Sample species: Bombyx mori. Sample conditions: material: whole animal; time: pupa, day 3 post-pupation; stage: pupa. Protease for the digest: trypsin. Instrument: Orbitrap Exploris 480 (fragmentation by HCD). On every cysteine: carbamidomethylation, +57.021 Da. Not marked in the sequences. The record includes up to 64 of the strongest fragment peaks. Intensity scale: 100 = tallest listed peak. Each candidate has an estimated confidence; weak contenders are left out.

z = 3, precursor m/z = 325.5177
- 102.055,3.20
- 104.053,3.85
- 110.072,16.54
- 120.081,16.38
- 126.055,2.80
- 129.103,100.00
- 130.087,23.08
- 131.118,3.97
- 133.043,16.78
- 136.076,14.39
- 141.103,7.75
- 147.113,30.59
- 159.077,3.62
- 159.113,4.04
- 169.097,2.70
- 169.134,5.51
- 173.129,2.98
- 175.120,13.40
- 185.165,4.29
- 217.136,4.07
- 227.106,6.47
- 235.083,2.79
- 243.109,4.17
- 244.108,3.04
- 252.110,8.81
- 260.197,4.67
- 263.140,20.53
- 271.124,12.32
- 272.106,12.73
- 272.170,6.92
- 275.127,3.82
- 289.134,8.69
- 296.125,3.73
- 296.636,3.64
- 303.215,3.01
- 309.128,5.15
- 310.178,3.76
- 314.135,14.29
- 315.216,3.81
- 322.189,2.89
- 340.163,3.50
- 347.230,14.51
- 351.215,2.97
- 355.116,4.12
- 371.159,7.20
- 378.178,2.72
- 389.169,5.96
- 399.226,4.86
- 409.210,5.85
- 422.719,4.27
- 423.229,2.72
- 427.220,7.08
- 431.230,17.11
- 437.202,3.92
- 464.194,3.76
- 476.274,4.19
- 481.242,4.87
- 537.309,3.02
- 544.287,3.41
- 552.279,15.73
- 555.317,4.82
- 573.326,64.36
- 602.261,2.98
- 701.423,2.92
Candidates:
- LCKPESLK | confident, 99%
Modifications: only the fixed ones
Molecular formula: C42H75N11O13S
Precursor error: +4.7 ppm
Share of listed intensity explained: 52%
Bonds covered: 7 of 7
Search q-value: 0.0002
Order not shown by the fragments: none
What each peak is: 102.06: imm. E | 129.10: y1-H2O | 130.09: y1-NH3 | 133.04: imm. C(cam) | 147.11: y1 | 260.20: y2 | 296.13: internal-PES-H2O | 314.14: internal-PES | 347.23: y3 | 351.22: y6 2+ | 422.72: y7-NH3 2+ | 427.22: internal-PESL | 431.23: y7 2+ | 476.27: y4 | 555.32: y5-H2O | 573.33: y5 | 701.42: y6